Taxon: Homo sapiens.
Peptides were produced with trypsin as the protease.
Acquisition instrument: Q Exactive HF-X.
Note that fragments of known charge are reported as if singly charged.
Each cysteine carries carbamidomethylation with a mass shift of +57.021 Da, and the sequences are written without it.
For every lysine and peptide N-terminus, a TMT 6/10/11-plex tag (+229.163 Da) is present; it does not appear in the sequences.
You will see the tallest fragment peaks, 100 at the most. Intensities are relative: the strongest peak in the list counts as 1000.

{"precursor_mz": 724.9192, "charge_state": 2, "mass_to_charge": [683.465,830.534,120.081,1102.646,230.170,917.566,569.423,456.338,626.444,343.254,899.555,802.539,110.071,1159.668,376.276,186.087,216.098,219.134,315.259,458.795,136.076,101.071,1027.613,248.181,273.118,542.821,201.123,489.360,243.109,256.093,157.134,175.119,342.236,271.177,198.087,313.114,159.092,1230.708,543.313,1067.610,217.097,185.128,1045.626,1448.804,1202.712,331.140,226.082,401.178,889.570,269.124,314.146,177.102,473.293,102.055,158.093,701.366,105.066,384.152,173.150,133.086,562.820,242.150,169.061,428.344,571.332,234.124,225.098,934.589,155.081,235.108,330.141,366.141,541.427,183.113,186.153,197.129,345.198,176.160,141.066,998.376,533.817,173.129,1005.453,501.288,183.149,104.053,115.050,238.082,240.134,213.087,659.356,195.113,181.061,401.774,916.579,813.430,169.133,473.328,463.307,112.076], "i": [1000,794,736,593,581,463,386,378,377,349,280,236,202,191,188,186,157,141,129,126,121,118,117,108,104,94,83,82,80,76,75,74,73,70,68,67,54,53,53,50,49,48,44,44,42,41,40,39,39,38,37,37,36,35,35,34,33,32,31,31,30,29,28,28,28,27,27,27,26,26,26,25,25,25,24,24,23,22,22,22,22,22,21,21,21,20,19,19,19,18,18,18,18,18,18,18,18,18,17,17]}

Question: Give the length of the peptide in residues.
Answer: Its length is 13 residues.

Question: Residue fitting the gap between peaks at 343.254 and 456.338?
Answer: The observed gap, 113.084, agrees with the residue mass of leucine or isoleucine (L/I), 113.084.

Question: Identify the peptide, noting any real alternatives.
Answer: {"IILGGFSQGGALS": "near certain, 99%"}

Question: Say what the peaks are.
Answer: {"b5": 683.465, "b6": 830.534, "immonium F": 120.081, "b9": 1102.646, "tag ion": 230.170, "b7": 917.566, "b3": 569.423, "b2": 456.338, "b4": 626.444, "b1": 343.254, "b7-H2O": 899.555, "a6": 802.539, "b10": 1159.668, "QG internal": 186.087, "SQ internal": 216.098, "y2": 219.134, "a1": 315.259, "immonium Q": 101.071, "b8-H2O": 1027.613, "SQG internal": 273.118, "y2-H2O": 201.123, "QGG internal": 243.109, "AL-CO internal": 157.134, "SQ-H2O internal": 198.087, "b11": 1230.708, "FS-H2O internal": 217.097, "AL internal": 185.128, "b8": 1045.626, "a11": 1202.712, "a7": 889.570, "QGGA internal": 314.146, "QG-CO internal": 158.093, "GAL internal": 242.150, "a2": 428.344, "FS internal": 235.108, "SQGG internal": 330.141, "a3": 541.427, "GG internal": 115.050}